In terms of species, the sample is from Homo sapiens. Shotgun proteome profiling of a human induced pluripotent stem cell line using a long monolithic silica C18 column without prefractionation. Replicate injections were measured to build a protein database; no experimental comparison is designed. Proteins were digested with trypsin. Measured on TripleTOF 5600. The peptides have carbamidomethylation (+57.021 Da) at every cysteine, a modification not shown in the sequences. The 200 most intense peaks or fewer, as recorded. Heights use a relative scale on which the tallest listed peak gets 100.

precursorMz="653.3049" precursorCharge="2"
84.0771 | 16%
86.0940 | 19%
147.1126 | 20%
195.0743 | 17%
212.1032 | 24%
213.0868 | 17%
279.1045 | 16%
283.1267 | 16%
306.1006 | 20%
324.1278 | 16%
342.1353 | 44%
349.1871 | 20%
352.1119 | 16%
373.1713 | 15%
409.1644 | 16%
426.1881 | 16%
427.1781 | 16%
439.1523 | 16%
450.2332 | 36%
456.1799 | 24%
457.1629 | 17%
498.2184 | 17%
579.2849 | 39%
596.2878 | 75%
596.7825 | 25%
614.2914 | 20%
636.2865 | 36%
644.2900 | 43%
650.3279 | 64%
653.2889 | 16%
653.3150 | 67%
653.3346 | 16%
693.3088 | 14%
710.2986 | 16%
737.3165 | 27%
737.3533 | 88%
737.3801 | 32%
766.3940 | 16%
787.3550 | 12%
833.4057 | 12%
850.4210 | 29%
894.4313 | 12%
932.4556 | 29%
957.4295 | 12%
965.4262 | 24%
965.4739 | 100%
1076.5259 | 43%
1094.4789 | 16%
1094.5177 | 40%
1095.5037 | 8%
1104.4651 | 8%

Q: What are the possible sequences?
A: NPEDLSAETMAK (99%)

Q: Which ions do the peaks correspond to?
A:
Imm-L/I	86.0940
y1	147.1126
b2-NH3	195.0743
b2	212.1032
b3-NH3	324.1278
y3	349.1871
b4-NH3	439.1523
y4	450.2332
b4	456.1799
y5	579.2849
y11++	596.2878
precursor-H2O++	644.2900
y6	650.3279
b7-NH3	710.2986
y7	737.3533
y8-NH3	833.4057
y8	850.4210
b9	957.4295
y9	965.4739
y10	1094.5177

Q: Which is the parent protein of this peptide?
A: Protein phosphatase methylesterase 1 (PPME1, Q9Y570), residues 122 to 133.

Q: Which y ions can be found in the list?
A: y1, y3, y4, y5, y6, y7, y8, y9, y10 and y11.

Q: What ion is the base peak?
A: m/z 965.4739 = y9; the last 9 residues (DLSAETMAK), charge 1+.

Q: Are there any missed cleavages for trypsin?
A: Count: 0.